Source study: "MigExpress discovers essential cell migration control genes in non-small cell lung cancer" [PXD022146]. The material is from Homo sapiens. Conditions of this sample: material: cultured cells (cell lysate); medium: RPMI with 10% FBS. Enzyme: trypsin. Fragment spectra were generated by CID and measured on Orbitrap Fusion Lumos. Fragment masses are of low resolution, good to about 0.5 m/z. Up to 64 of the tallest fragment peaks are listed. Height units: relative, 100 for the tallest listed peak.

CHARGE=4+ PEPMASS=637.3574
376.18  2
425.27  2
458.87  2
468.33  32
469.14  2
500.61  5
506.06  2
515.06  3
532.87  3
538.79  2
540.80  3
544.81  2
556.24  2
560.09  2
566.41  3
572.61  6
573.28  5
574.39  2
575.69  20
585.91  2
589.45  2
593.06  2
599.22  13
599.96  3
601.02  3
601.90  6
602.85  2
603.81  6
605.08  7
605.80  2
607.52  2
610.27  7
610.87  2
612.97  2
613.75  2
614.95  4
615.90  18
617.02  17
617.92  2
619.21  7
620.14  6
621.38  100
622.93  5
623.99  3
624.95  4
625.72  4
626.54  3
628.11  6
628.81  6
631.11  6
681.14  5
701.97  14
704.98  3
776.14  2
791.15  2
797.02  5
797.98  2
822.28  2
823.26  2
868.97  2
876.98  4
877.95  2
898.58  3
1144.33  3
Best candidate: [TMT6plex]-K[TMT6plex]EEK[TMT6plex]AEPPQAMNALM[Oxidation]R
Probability correct: 90%
Close rivals: [TMT6plex]-K[TMT6plex]EEK[TMT6plex]AEPPQAM[Oxidation]NALMR (prob. 10%)
The peaks do not settle the modification site.
Calculated monoisotopic mass: 2545.3965 Da; Precursor mass error: +1.6 ppm; Intensity explained: 18%; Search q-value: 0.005; Protein: Interleukin enhancer-binding factor 3 (ILF3, Q12906); Position in protein: 393-408; Neutral mass: 2545.400 Da; Order not fixed by the main ion series: K1-E6, P7-Q9, M11-R16
Peak annotations (top candidate): 822.28 y7 | 701.97 b6²⁺ | 468.33 b6³⁺ | 575.69 b9³⁺ | 898.58 b10²⁺